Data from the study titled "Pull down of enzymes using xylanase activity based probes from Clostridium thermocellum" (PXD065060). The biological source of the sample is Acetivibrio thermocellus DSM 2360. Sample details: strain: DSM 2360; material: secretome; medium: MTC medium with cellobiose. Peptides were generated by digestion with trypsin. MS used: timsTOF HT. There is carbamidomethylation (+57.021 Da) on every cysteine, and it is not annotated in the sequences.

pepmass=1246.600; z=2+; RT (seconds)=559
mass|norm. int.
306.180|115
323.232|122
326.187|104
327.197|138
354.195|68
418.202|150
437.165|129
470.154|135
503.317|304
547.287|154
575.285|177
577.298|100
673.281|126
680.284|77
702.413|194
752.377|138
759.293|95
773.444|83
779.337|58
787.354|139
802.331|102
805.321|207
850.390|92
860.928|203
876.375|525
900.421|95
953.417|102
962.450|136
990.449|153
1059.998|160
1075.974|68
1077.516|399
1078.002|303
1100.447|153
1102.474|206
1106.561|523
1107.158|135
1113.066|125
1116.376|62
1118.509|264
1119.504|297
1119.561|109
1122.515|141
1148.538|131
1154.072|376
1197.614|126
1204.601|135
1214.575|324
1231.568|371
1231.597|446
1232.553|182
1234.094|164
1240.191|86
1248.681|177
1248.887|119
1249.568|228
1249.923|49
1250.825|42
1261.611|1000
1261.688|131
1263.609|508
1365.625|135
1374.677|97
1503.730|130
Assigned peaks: y5 503.317 | y7 702.413 | y8 773.444 | y12 1261.611 | y13 1374.677 | y14 1503.730 | y14++ 752.377 | b5 575.285 | b7 805.321 | b8 876.375 | b10 1118.509 | b11 1231.597 | y12-CH4SO 1197.614 | b6-NH3 673.281 | b11-NH3 1214.575 | a5 547.287 | b10 M+1 1119.504
Match: LFGQEDDALEIPM(+15.99)DEAAQTLAAK (90%)
Modified residues: oxidation on M13
Chemical formula: C107H170N26O40S
Calculated monoisotopic mass: 2491.1788 Da
Intensity explained: 38%
Bonds covered: 9 of 22
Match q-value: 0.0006
Taxon: Acetivibrio thermocellus
Observed mass: 2491.185 Da
Stretches of unproven order: L1-E5, P12-E15, A17-Q18, T19-K23